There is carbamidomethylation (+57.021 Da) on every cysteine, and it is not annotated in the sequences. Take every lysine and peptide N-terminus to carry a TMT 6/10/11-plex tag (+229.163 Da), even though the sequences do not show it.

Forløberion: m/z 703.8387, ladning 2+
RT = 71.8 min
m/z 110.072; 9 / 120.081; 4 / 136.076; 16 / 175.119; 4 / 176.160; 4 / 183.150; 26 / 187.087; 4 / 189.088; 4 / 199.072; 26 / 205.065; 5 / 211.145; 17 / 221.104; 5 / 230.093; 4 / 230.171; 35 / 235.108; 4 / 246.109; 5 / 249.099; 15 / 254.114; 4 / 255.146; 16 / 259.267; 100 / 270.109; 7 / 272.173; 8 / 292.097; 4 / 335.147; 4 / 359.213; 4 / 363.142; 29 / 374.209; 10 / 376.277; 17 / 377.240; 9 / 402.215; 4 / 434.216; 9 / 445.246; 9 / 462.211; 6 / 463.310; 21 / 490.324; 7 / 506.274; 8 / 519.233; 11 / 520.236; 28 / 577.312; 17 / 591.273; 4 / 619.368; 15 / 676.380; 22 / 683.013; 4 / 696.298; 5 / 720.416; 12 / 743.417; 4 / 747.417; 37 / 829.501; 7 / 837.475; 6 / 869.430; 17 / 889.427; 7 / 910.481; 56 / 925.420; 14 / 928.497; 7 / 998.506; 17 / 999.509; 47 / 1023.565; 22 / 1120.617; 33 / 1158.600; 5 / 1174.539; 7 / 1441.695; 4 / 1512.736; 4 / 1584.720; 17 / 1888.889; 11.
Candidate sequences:
* FLETYDVM[Oxidation]GS: highly likely, 90%
Modifications: oxidation on M8; Formula: C60[13C]4H96N11[15N]O21S; Theoretical neutral mass: 1405.6638 Da; Precursor mass error: -0.7 ppm; Share of listed intensity explained: 14%; Observed mass: 1405.663 Da; Stretches of unproven order: Y5-D6, V7-S10
What each peak is: 377.240 = b1; 490.324 = b2; 619.368 = b3; 720.416 = b4; 998.506 = b6; 246.109 = y3-CH4SO; 292.097 = y3-H2O; 120.081 = imm(F); 136.076 = imm(Y); 230.171 = intact tag

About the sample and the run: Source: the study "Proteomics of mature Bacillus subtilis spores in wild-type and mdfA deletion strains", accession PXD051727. The sample under study is from Bacillus subtilis PY79. Conditions of this sample: strain: PY79; material: mature spores; extract: high pH reversed-phase peptide fraction; fraction: 3. The proteins underwent trypsin digestion. Instrument = Orbitrap Fusion.